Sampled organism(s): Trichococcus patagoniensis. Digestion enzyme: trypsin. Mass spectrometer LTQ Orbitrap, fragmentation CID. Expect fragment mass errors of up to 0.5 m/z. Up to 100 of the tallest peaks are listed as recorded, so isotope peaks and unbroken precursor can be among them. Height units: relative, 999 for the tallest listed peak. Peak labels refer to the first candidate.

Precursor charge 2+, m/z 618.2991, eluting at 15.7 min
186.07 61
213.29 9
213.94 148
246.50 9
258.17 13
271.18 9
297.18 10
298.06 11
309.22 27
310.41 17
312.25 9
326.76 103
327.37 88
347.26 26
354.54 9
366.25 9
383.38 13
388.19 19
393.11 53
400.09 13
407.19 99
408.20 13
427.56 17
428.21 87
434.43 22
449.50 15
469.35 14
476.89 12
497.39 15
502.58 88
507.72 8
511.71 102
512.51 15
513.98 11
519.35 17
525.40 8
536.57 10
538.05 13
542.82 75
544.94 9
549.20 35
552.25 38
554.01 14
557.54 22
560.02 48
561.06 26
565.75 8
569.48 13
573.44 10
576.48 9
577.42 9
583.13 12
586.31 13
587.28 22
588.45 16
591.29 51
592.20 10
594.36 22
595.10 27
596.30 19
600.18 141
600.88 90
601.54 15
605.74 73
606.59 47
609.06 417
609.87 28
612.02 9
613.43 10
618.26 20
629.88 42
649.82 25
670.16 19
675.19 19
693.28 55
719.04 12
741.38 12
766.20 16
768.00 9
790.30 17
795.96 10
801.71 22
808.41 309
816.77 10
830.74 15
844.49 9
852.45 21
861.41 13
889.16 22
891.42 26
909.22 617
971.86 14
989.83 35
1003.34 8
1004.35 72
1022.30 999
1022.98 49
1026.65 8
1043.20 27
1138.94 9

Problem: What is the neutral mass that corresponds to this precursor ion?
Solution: First m/z − 1.00728, then × 2: 1234.584 Da.

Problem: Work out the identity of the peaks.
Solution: y5 at 549.20 | y7 +SG at 693.28 | y8 +D at 808.41 | y9 +T at 909.22 | y10 +L at 1022.30 | y10^2 at 511.71 | b2 +NV at 213.94 | b3 +L at 326.76 | b4 +T at 428.21 | b9 at 889.16 | y10-18 at 1004.35 | y10-18^2 at 502.58 | b3-18 at 309.22 | b11-18 at 1043.20 | a2 at 186.07 | prec-18^2 at 609.06

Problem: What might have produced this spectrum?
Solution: {"NVLTDSGDSTAR": "99%"}

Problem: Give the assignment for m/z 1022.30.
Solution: The peak at m/z 1022.30 comes from y10, that is, the last 10 residues (LTDSGDSTAR), charge 1+.

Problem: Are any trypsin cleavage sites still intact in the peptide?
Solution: None present.

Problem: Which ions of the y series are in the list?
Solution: y5, y7, y8, y9 and y10.

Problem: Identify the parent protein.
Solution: Nucleoside ABC transporter membrane protein (C8U37_10730, A0A2T5ILH5), residues 163 to 174.